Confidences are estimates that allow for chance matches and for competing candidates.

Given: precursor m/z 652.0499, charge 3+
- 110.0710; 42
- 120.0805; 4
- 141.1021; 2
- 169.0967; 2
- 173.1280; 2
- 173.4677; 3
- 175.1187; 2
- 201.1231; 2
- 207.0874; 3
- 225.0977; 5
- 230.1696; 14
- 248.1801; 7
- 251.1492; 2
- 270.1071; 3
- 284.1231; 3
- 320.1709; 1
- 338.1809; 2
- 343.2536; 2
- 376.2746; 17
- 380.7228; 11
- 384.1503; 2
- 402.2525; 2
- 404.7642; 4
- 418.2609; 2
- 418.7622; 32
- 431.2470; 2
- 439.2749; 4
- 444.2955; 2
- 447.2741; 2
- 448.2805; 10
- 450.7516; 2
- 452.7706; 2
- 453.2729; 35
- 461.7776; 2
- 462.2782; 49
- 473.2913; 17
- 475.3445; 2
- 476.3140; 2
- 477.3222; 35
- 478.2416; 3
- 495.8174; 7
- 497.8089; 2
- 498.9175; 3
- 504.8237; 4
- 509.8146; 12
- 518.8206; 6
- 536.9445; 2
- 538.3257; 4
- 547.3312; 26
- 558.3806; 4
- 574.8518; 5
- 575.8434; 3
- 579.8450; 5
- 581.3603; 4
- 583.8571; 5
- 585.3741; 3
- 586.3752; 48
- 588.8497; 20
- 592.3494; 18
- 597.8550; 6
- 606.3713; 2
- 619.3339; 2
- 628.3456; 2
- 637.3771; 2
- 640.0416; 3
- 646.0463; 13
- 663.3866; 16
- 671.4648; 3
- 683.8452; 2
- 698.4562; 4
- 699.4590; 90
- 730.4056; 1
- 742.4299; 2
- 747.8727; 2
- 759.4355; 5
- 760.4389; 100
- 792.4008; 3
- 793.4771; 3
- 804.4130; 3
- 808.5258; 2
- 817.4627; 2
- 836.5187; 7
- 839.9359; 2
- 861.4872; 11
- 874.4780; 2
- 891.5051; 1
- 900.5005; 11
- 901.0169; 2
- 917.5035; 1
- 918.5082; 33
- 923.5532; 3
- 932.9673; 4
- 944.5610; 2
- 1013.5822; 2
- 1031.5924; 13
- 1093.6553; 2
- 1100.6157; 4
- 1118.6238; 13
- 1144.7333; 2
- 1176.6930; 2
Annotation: 376.27 y1, 477.32 y2, 592.35 y3, 663.39 y4, 760.44 y5, 380.72 y5++, 861.49 y6, 431.25 y6++, 918.51 y7, 1031.59 y8, 1118.62 y9, 628.35 y10++, 402.25 b2, 473.29 b3, 586.38 b4, 699.46 b5, 836.52 b6, 418.76 b6++, 923.55 b7, 462.28 b7++, 518.82 b8++, 1093.66 b9, 547.33 b9++, 597.86 b10++, 742.43 y5-H2O, 900.50 y7-H2O, 450.75 y7-H2O++, 1013.58 y8-H2O, 1100.62 y9-H2O, 619.33 y10-H2O++, 453.27 b7-H2O++, 509.81 b8-H2O++, 538.33 b9-H2O++, 1176.69 b10-H2O, 588.85 b10-H2O++, 637.38 b11-H2O++, 730.41 b13-H2O++, 558.38 a4, 671.46 a5, 808.53 a6, 646.05 p-H2O+++, 141.10 internal PA-CO, 169.10 internal PA, 173.13 internal SL-CO, 201.12 internal SL, 207.09 internal HS-H2O, 225.10 internal HS, 251.15 internal LH, 284.12 internal PAD, 320.17 internal LHS-H2O, 338.18 internal LHS, 110.07 imm. H, 230.17 intact tag
Likeliest peptide: [+229.1629]-TAAILHSLGTPADTK[+229.1629], confident, 99%
PTMs: a TMT 6/10/11-plex tag on the N-terminus and a TMT 6/10/11-plex tag on K15
Chemical formula: C81[13C]8H150N20[15N]2O26
Precursor error: -1.1 ppm
Explained intensity: 84%
Cleavages seen: 13 of 14
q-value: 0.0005
Species: Chaetomium thermophilum
Precursor neutral mass: 1953.128 Da
Order taken from the database: T1-A2

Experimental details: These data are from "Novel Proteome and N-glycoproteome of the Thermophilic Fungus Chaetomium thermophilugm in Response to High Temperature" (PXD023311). The biological material was derived from Thermochaetoides thermophila. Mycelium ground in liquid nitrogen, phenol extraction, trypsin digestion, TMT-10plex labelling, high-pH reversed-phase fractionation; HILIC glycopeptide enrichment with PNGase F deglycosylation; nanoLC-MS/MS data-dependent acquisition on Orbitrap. Sample details: strain: CGMCC 3.17990; material: mycelium; medium: CCM medium; time: 3 days growth; temperature: 30, 50 and 55 °C mixed in one TMT set; fraction: 16. Digestion enzyme: trypsin. Instrument: Q Exactive Plus, HCD.